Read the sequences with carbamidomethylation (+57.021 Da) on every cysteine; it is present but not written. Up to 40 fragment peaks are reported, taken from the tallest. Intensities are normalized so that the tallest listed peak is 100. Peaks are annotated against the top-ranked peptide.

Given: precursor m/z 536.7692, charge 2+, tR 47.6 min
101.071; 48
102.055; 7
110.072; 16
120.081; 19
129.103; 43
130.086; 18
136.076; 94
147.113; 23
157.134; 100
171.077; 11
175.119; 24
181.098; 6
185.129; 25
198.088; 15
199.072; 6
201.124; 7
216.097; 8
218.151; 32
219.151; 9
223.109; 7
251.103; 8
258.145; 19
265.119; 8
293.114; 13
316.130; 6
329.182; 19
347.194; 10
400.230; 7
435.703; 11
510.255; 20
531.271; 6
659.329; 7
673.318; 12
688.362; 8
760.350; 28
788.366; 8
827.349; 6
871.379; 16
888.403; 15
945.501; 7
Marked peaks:
immonium Q: 101.07
immonium E: 102.06
y1-H2O: 129.10
y1-NH3: 130.09
immonium Y: 136.08
y1: 147.11
a2: 157.13
b2: 185.13
int. QS-H2O: 198.09
y2-NH3: 201.12
int. QS: 216.10
y2: 218.15
int. SY-CO: 223.11
int. SY: 251.10
int. YE-CO: 265.12
int. YE: 293.11
y3-H2O: 329.18
y3: 347.19
y7-H2O++: 435.70
y4: 510.26
y5: 673.32
y6: 760.35
y7-NH3: 871.38
y7: 888.40
Possible identities:
1) ALQSYYEAK - 99%
Calculated mass: 1071.5237 Da | Error: +0.2 ppm | Share of listed intensity explained: 78% | Order not fixed by the main ion series: A1-L2

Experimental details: Species in the dataset: Escherichia coli and Homo sapiens. Experimental condition: strain: HEK-293; material: cells; method: Q Exactive, data-dependent HCD, unlabeled. For digestion, trypsin was used. The spectra were recorded with HCD fragmentation.